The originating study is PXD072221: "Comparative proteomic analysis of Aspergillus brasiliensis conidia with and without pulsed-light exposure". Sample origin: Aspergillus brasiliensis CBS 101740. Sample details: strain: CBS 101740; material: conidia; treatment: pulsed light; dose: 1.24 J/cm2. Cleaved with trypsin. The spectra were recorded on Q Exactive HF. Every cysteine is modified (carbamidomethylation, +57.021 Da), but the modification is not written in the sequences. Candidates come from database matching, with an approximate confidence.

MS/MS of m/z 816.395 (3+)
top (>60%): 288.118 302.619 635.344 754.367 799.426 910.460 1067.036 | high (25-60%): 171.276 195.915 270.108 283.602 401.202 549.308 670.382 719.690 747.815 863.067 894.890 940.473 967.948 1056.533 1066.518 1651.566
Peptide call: RASEILEQESYSNSVFQSGTSK (confidence 0.60)
Precursor neutral mass: 2446.163 Da
Matched peaks:
m/z 270.108: internal ASE-H2O
m/z 288.118: internal ASE
m/z 401.202: internal ASEI
m/z 670.382: b6
m/z 754.367: y7
m/z 799.426: b7
m/z 910.460: b8-NH3
m/z 940.473: y9
m/z 1056.533: b9